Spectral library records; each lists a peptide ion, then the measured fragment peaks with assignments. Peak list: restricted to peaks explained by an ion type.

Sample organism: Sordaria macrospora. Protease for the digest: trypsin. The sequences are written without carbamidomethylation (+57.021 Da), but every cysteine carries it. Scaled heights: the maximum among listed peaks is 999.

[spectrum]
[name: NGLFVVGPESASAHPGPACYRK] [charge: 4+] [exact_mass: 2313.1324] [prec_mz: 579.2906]
mz = 172.072, I = 186, assignment = b2
mz = 199.108, I = 36, assignment = internal PE-CO
mz = 199.144, I = 16, assignment = internal VV
mz = 219.149, I = 184, assignment = internal FV-CO
mz = 226.117, I = 53, assignment = internal GPA
mz = 227.102, I = 58, assignment = internal PE
mz = 247.144, I = 132, assignment = internal FV
mz = 257.161, I = 43, assignment = a3
mz = 261.159, I = 23, assignment = internal LF
mz = 267.145, I = 34, assignment = b3-H2O
mz = 268.127, I = 50, assignment = b3-NH3
mz = 284.124, I = 48, assignment = internal GPE
mz = 285.155, I = 362, assignment = b3
mz = 296.133, I = 48, assignment = internal SAH
mz = 318.181, I = 35, assignment = internal GLF
mz = 415.197, I = 41, assignment = y11+++
mz = 426.211, I = 49, assignment = y7++
mz = 432.225, I = 99, assignment = b4
mz = 503.299, I = 29, assignment = a5
mz = 513.283, I = 13, assignment = b5-H2O
mz = 514.264, I = 54, assignment = b5-NH3
mz = 531.289, I = 68, assignment = b5
mz = 543.266, I = 53, assignment = y9++
mz = 622.309, I = 13, assignment = y11++
mz = 626.305, I = 14, assignment = y4
mz = 669.371, I = 12, assignment = b7-H2O
mz = 794.394, I = 75, assignment = y6
mz = 851.417, I = 90, assignment = y7
mz = 931.446, I = 30, assignment = y8-NH3
mz = 948.472, I = 999, assignment = y8
mz = 1085.521, I = 54, assignment = y9
mz = 1156.566, I = 13, assignment = y10
mz = 1243.596, I = 21, assignment = y11
mz = 1314.623, I = 74, assignment = y12
mz = 1401.663, I = 210, assignment = y13
mz = 1512.697, I = 66, assignment = y14-H2O
mz = 1530.703, I = 118, assignment = y14
mz = 1627.750, I = 56, assignment = y15
mz = 1684.784, I = 300, assignment = y16
mz = 1783.848, I = 126, assignment = y17
Chance of being right: 99%

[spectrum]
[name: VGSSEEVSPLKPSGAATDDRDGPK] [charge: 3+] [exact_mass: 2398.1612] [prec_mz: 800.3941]
mz = 185.092, I = 30, assignment = internal SP
mz = 211.143, I = 56, assignment = internal PL
mz = 217.082, I = 34, assignment = internal SE
mz = 242.186, I = 27, assignment = internal LK
mz = 244.129, I = 32, assignment = b3
mz = 244.165, I = 25, assignment = y2
mz = 259.093, I = 28, assignment = internal EE
mz = 298.176, I = 31, assignment = internal SPL
mz = 301.188, I = 203, assignment = y3
mz = 313.151, I = 61, assignment = b4-H2O
mz = 339.237, I = 173, assignment = internal PLK
mz = 346.123, I = 33, assignment = internal SEE
mz = 358.160, I = 27, assignment = internal EEV
mz = 426.270, I = 83, assignment = internal SPLK
mz = 433.156, I = 26, assignment = internal SSEE
mz = 442.191, I = 28, assignment = b5-H2O
mz = 571.231, I = 29, assignment = b6-H2O
mz = 572.315, I = 70, assignment = y5
mz = 589.247, I = 95, assignment = b6
mz = 670.304, I = 23, assignment = b7-H2O
mz = 687.335, I = 115, assignment = y6
mz = 688.325, I = 74, assignment = b7
mz = 802.365, I = 43, assignment = y7
mz = 903.415, I = 83, assignment = y8
mz = 905.959, I = 34, assignment = y18++
mz = 970.488, I = 48, assignment = y19++
mz = 974.441, I = 40, assignment = y9
mz = 985.469, I = 22, assignment = b10
mz = 1102.514, I = 40, assignment = y11
mz = 1189.546, I = 36, assignment = y12
mz = 1268.573, I = 91, assignment = y13-H2O
mz = 1286.591, I = 999, assignment = y13
mz = 1414.697, I = 41, assignment = y14
mz = 1624.823, I = 279, assignment = y16
mz = 1711.860, I = 321, assignment = y17
Chance of being right: 99%

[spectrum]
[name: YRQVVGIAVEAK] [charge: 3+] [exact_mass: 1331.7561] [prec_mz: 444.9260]
mz = 101.071, I = 61, assignment = imm(Q)
mz = 129.102, I = 301, assignment = y1-H2O
mz = 130.086, I = 67, assignment = y1-NH3
mz = 136.076, I = 359, assignment = imm(Y)
mz = 143.118, I = 404, assignment = internal GI-CO
mz = 147.113, I = 204, assignment = y1
mz = 171.112, I = 258, assignment = internal GI
mz = 218.150, I = 402, assignment = y2
mz = 224.618, I = 48, assignment = b3++
mz = 242.150, I = 189, assignment = internal GIA
mz = 320.170, I = 52, assignment = b2
mz = 329.181, I = 267, assignment = y3-H2O
mz = 341.219, I = 38, assignment = internal VGIA
mz = 347.194, I = 196, assignment = y3
mz = 448.230, I = 480, assignment = b3
mz = 517.299, I = 886, assignment = y5
mz = 519.304, I = 724, assignment = a4
mz = 547.297, I = 999, assignment = b4
mz = 613.360, I = 44, assignment = y6-NH3
mz = 618.369, I = 261, assignment = a5
mz = 630.383, I = 41, assignment = y6
mz = 646.365, I = 102, assignment = b5
mz = 687.401, I = 654, assignment = y7
mz = 703.391, I = 564, assignment = b6
Chance of being right: 99%

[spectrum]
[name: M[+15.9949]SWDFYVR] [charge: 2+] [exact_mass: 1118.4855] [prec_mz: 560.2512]
mz = 120.081, I = 199, assignment = imm(F)
mz = 136.076, I = 110, assignment = imm(Y)
mz = 158.092, I = 25, assignment = y1-NH3
mz = 159.092, I = 298, assignment = imm(W)
mz = 171.077, I = 66, assignment = b2-CH4SO
mz = 175.119, I = 331, assignment = y1
mz = 207.079, I = 327, assignment = a2
mz = 235.075, I = 242, assignment = b2
mz = 257.161, I = 55, assignment = y2-NH3
mz = 263.102, I = 20, assignment = internal DF
mz = 274.187, I = 157, assignment = y2
mz = 302.113, I = 18, assignment = internal WD
mz = 357.155, I = 70, assignment = b3-CH4SO
mz = 420.223, I = 27, assignment = y3-NH3
mz = 421.155, I = 97, assignment = b3
mz = 434.702, I = 41, assignment = y6-NH3++
mz = 437.251, I = 259, assignment = y3
mz = 536.179, I = 22, assignment = b4
mz = 551.732, I = 20, assignment = p-NH3++
mz = 584.320, I = 851, assignment = y4
mz = 681.333, I = 24, assignment = y5-H2O
mz = 682.320, I = 49, assignment = y5-NH3
mz = 699.349, I = 999, assignment = y5
mz = 885.426, I = 600, assignment = y6
mz = 954.450, I = 21, assignment = y7-H2O
mz = 972.459, I = 268, assignment = y7
Chance of being right: 99%

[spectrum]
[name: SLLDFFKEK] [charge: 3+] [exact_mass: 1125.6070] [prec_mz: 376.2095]
mz = 84.081, I = 76, assignment = imm(K-NH3)
mz = 86.097, I = 725, assignment = imm(L/I)
mz = 120.081, I = 206, assignment = imm(F)
mz = 130.086, I = 28, assignment = y1-NH3
mz = 147.113, I = 35, assignment = y1
mz = 173.129, I = 999, assignment = a2
mz = 183.113, I = 79, assignment = b2-H2O
mz = 199.180, I = 68, assignment = internal LL-CO
mz = 201.123, I = 222, assignment = b2
mz = 227.175, I = 13, assignment = internal LL
mz = 229.118, I = 122, assignment = internal LD
mz = 235.107, I = 62, assignment = internal DF-CO
mz = 258.145, I = 40, assignment = y2-H2O
mz = 263.102, I = 37, assignment = internal DF
mz = 267.150, I = 24, assignment = internal FF-CO
mz = 276.166, I = 73, assignment = y4++
mz = 295.144, I = 13, assignment = internal FF
mz = 386.241, I = 21, assignment = y3-H2O
mz = 404.250, I = 87, assignment = y3
mz = 410.170, I = 22, assignment = internal DFF
mz = 533.305, I = 18, assignment = y4-H2O
mz = 551.318, I = 137, assignment = y4
mz = 698.387, I = 305, assignment = y5
mz = 795.400, I = 16, assignment = y6-H2O
mz = 813.415, I = 360, assignment = y6
Chance of being right: 99%

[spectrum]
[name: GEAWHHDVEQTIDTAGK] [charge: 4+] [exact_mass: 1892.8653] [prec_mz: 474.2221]
mz = 147.112, I = 125, assignment = y1
mz = 159.076, I = 236, assignment = a2
mz = 159.092, I = 95, assignment = imm(W)
mz = 186.124, I = 117, assignment = y2-H2O
mz = 187.071, I = 226, assignment = b2
mz = 187.107, I = 47, assignment = y2-NH3
mz = 189.087, I = 49, assignment = internal DT-CO
mz = 199.071, I = 96, assignment = internal DT-H2O
mz = 204.134, I = 452, assignment = y2
mz = 217.082, I = 54, assignment = internal DT
mz = 240.097, I = 49, assignment = b3-H2O
mz = 253.091, I = 19, assignment = internal HD
mz = 258.106, I = 64, assignment = b3
mz = 270.108, I = 80, assignment = internal DTA-H2O
mz = 275.125, I = 36, assignment = internal HH
mz = 275.171, I = 295, assignment = y3
mz = 288.117, I = 27, assignment = internal DTA
mz = 345.140, I = 30, assignment = internal DTAG
mz = 376.218, I = 336, assignment = y4
mz = 395.183, I = 52, assignment = internal AWH
mz = 481.205, I = 20, assignment = internal HDVE
mz = 491.246, I = 999, assignment = y5
mz = 553.251, I = 38, assignment = a5
mz = 581.249, I = 87, assignment = b5
mz = 604.331, I = 125, assignment = y6
mz = 833.331, I = 341, assignment = b7
mz = 904.403, I = 133, assignment = a8
mz = 932.401, I = 374, assignment = b8
mz = 1061.443, I = 542, assignment = b9
mz = 1272.538, I = 259, assignment = b11-H2O
Chance of being right: 99%